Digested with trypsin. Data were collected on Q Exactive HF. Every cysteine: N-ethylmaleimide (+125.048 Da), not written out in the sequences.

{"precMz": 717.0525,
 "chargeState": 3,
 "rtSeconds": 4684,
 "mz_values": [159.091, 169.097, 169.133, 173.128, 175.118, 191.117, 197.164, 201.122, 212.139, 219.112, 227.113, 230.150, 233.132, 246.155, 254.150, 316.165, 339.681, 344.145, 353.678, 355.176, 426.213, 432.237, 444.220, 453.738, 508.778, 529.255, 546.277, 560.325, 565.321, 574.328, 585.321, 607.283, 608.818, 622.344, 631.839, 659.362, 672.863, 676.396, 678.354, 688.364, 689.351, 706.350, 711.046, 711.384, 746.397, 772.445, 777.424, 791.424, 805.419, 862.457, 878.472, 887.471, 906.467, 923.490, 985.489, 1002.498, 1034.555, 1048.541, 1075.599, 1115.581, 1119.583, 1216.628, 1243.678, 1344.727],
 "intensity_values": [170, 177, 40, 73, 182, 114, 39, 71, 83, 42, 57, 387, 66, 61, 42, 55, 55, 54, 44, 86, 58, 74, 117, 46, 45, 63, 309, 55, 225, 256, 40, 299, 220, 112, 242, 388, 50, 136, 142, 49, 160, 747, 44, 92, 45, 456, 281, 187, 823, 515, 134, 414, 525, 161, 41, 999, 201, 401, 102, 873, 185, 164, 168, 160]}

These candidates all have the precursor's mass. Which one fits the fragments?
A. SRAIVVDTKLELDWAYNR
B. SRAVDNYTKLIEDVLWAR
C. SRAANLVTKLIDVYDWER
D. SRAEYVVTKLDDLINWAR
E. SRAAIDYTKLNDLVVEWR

It is D, SRAEYVVTKLDDLINWAR. For the b and y ions, the match counts are 2 for A, 3 for B, 2 for C, 24 for D and 2 for E.

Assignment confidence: 99%
Identified fragments: [(159.091, "Imm-W"), (173.128, "int VT-CO"), (175.118, "y(1)+"), (201.122, "int VT"), (212.139, "int TK-H2O"), (227.113, "b(2)-NH3+"), (230.150, "int TK"), (246.155, "y(2)+"), (344.145, "int LDD"), (353.678, "b(6)++"), (426.213, "b(4)-H2O+"), (432.237, "y(3)+"), (444.220, "b(4)+"), (453.738, "b(8)++"), (508.778, "b(9)-H2O++"), (529.255, "y(4)-NH3+"), (546.277, "y(4)+"), (565.321, "b(10)-H2O++"), (574.328, "b(10)++"), (607.283, "b(5)+"), (622.344, "y(10)++"), (631.839, "b(11)++"), (659.362, "y(5)+"), (672.863, "y(11)++"), (678.354, "a(6)+"), (689.351, "b(12)++"), (706.350, "b(6)+"), (711.046, "precursor-H2O+++"), (711.384, "precursor-H2O+++ isotope"), (772.445, "y(6)+"), (777.424, "a(7)+"), (805.419, "b(7)+"), (878.472, "a(8)+"), (887.471, "y(7)+"), (906.467, "b(8)+"), (1002.498, "y(8)+"), (1034.555, "b(9)+"), (1115.581, "y(9)+"), (1243.678, "y(10)+"), (1344.727, "y(11)+")]
Likely co-fragmented peptide: AFPAWADTSILSR (2+, m/z 717.87): b(2)+ 219.112, b(3)+ 316.165, y(6)+ 676.396, y(7)+ 791.424, y(8)+ 862.457, y(9)+ 1048.541, y(10)+ 1119.583, y(11)+ 1216.628